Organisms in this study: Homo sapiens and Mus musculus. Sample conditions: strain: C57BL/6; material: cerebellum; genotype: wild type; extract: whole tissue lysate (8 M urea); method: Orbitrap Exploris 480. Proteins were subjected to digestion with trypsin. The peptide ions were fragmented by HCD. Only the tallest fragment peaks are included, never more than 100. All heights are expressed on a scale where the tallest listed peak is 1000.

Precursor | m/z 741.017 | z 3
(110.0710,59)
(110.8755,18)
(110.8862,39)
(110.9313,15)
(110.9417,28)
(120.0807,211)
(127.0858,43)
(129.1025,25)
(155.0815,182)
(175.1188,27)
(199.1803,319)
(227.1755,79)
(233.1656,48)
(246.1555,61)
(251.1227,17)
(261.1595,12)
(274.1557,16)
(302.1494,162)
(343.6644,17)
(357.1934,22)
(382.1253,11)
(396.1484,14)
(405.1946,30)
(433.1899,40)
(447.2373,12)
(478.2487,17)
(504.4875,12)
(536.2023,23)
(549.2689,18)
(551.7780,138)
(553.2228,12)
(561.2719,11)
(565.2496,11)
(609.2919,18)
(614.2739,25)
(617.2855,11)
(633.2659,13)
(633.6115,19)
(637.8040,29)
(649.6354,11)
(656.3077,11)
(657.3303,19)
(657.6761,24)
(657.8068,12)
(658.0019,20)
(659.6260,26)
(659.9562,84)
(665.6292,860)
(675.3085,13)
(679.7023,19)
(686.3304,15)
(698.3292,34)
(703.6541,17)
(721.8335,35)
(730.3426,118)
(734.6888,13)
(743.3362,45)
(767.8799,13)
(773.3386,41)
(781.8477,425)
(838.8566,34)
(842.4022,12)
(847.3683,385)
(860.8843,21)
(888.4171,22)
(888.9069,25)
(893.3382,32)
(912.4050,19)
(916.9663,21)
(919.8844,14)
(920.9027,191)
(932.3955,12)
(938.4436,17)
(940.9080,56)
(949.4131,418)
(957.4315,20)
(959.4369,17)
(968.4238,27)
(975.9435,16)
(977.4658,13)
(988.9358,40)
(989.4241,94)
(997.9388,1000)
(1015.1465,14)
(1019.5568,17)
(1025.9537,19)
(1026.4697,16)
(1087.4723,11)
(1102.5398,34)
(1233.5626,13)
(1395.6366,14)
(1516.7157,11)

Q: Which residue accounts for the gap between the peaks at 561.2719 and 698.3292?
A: The match is histidine (H): gap 137.0573, residue mass 137.0589.

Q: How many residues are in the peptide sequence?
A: 21 residues in total.

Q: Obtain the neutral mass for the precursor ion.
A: Result 2220.029 Da; calc: (m/z − 1.00728) × 3.

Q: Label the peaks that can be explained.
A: 110.0710 = imm H, 120.0807 = imm F, 127.0858 = int(PG-CO), 155.0815 = int(PG), 175.1188 = y1+, 199.1803 = a2+, 227.1755 = b2+, 302.1494 = int(PGF), 382.1253 = int(FMC), 433.1899 = int(PGFM), 478.2487 = y9++, 536.2023 = int(PGFMC), 551.7780 = y10++, 561.2719 = y6+, 609.2919 = y11++, 637.8040 = y12++, 657.8068 = y13-NH3++, 665.6292 = y19+++, 698.3292 = y7+, 721.8335 = y14-NH3++, 730.3426 = y14++, 773.3386 = y15-NH3++, 781.8477 = y15++, 838.8566 = y16-NH3++, 847.3683 = y16++, 920.9027 = y17++, 940.9080 = y18-NH3++, 949.4131 = y18++, 988.9358 = y19-H2O++, 989.4241 = y19-NH3++, 997.9388 = y19++, 1102.5398 = y10+

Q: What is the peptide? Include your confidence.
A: IIPGFMCQGGDFTRHNGTGGR
Confidence in the match: 99%